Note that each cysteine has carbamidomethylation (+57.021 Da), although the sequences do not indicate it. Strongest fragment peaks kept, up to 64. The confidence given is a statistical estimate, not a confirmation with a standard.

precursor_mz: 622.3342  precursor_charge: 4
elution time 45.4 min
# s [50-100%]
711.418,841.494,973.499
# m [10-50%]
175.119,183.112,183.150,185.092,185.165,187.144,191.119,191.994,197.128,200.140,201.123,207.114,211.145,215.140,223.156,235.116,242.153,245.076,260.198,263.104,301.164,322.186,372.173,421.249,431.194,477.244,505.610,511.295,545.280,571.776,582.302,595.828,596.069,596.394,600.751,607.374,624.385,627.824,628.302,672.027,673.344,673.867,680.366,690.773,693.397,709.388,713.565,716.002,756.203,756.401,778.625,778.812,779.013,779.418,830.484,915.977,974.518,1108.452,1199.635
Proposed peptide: GSRPLLSFDPAFDELPHYALLK (high, 90%)
Mods: none
Theoretical neutral mass: 2485.3005 Da
Precursor mass error: +2.9 ppm
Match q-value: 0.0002
What each peak is:
187.144: y3²⁺
260.198: y2
301.164: b3
421.249: y7²⁺
431.194: FDPA internal
477.244: ELPH internal
511.295: b5
582.302: PHYAL internal
607.374: y5
624.385: b6
693.397: b7-H2O
711.418: b7
841.494: y7
973.499: b9

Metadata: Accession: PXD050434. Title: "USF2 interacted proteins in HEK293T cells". The analysed material came from Homo sapiens. Sample conditions: strain: HEK293T; material: cells; genotype: overexpression of GFP-USF2; treatment: GFP-Trap pull-down (bait GFP-USF2); extract: GFP-Trap eluate. The protease used was trypsin. Spectra were acquired by HCD fragmentation; the instrument was Orbitrap Exploris 240.